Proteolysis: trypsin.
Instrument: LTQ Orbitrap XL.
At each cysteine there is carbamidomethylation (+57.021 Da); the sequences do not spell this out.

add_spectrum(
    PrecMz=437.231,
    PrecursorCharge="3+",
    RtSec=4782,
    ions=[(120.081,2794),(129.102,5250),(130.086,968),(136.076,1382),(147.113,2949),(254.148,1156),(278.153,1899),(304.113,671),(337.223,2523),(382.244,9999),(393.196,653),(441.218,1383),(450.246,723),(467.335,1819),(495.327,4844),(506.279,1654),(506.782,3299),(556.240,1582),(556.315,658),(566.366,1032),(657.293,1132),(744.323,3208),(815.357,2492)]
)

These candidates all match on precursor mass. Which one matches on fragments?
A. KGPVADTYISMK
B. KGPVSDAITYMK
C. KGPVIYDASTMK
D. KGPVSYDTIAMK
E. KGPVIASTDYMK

Best fit: E

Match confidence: 0.99
Assigned peaks:
m/z 147.11: y1
m/z 278.15: y2
m/z 441.22: y3
m/z 556.24: y4
m/z 657.29: y5
m/z 744.32: y6
m/z 815.36: y7
m/z 382.24: b4
m/z 495.33: b5
m/z 566.37: b6
m/z 129.10: y1-H2O
m/z 130.09: y1-NH3
m/z 467.34: a5
m/z 254.15: internal GPV
m/z 304.11: internal STD
m/z 136.08: imm. Y